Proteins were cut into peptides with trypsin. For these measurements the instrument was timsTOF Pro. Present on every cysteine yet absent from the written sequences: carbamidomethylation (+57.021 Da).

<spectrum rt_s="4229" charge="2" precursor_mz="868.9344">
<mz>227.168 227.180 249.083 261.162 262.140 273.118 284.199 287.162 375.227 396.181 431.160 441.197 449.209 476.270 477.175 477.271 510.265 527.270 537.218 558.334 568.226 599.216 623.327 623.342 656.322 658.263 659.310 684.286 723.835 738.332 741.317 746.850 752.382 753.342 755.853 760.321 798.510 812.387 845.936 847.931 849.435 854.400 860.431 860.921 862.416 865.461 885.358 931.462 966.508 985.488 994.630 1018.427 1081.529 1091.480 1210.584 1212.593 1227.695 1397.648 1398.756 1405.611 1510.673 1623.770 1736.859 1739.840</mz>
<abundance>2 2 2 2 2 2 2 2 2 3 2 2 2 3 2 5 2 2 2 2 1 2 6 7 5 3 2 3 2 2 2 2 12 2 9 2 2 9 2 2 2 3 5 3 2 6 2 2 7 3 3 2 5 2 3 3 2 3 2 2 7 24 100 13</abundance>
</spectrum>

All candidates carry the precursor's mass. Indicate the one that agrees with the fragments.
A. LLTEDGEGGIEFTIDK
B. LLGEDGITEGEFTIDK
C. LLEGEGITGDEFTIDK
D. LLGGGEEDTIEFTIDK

LLGGGEEDTIEFTIDK, choice D.

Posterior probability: 0.99
Interpreted peaks: parent at 1736.859 | y15 at 1623.770 | y6 at 752.382 | y14(2+) at 755.853 | y15(2+) at 812.387 | y5 at 623.342 | y14 at 1510.673 | y8 at 966.508 | y7 at 865.461 | y9 at 1081.529 | parent-NH3(2+) at 860.431 | b7 at 656.322 | b10 at 985.488 | y10 at 1210.584 | y4 at 476.270 | b9-H2O at 854.400 | y3 at 375.227 | b2 at 227.180 | y2 at 262.140 | b3 at 284.199 | y14-H2O(2+) at 746.850 | b8-H2O at 753.342